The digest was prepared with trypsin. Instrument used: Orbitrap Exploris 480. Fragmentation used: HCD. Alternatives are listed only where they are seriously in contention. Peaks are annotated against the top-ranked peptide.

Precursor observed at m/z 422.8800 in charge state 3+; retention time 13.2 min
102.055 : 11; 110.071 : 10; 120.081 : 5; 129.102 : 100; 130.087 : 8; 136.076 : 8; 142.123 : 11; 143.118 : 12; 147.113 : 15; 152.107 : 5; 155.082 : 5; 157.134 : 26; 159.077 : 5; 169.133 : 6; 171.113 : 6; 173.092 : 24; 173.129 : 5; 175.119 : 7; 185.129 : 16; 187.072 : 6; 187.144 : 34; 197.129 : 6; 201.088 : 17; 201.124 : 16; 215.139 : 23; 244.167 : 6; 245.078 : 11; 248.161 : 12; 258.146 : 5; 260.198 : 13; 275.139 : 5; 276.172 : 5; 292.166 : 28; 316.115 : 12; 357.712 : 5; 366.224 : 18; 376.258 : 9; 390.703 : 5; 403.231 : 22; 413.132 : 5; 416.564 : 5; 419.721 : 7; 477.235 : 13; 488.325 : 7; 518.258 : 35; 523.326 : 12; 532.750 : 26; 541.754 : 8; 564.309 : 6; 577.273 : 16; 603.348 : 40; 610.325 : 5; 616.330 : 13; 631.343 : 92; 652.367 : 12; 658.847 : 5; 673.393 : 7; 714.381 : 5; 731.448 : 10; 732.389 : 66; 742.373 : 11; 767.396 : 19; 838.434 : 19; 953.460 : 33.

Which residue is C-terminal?
K, that is, lysine.

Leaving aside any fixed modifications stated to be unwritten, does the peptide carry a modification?
No modifications to list.

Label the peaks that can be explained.
147.113 [y1], 248.161 [y2], 376.258 [y3], 523.326 [y4], 652.367 [y5], 767.396 [y6], 838.434 [y7], 419.721 [y7(2+)], 953.460 [y8], 477.235 [y8(2+)], 541.754 [y9(2+)], 577.273 [y10(2+)], 185.129 [b2], 129.102 [y1-H2O], 130.087 [y1-NH3], 532.750 [y9-H2O(2+)], 157.134 [a2], 316.115 [int. AED], 102.055 [immonium E], 120.081 [immonium F]

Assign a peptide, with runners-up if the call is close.
LAEDADEFKTK - 99%
Likely co-fragmented peptide: LTLDGAQK (2+, m/z 423.24): 215.139 [b2], 403.231 [y4], 518.258 [y5], 631.343 [y6], 732.389 [y7]